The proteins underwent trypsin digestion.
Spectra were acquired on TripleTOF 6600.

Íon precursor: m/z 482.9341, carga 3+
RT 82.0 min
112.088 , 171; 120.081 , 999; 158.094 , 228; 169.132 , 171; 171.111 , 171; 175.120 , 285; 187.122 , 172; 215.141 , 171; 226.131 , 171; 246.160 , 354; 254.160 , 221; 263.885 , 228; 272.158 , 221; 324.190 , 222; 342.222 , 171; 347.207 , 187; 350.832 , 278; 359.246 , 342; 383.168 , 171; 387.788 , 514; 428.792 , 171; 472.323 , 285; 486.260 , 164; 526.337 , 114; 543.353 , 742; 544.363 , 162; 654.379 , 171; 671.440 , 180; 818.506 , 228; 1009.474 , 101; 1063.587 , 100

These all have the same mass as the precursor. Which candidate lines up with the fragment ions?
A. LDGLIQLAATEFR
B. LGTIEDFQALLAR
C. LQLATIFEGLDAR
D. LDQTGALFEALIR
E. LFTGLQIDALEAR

Select B (LGTIEDFQALLAR). b and y ions matched in the spectrum: 1 for A, 7 for B, 2 for C, 2 for D and 2 for E.

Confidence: almost certain
Identified fragments:
  175.120 y1
  246.160 y2
  359.246 y3
  472.323 y4
  543.353 y5
  171.111 b2
  272.158 b3
  158.094 y1-NH3
  526.337 y5-NH3
  215.141 internal TI
  112.088 immonium R-NH3
  120.081 immonium F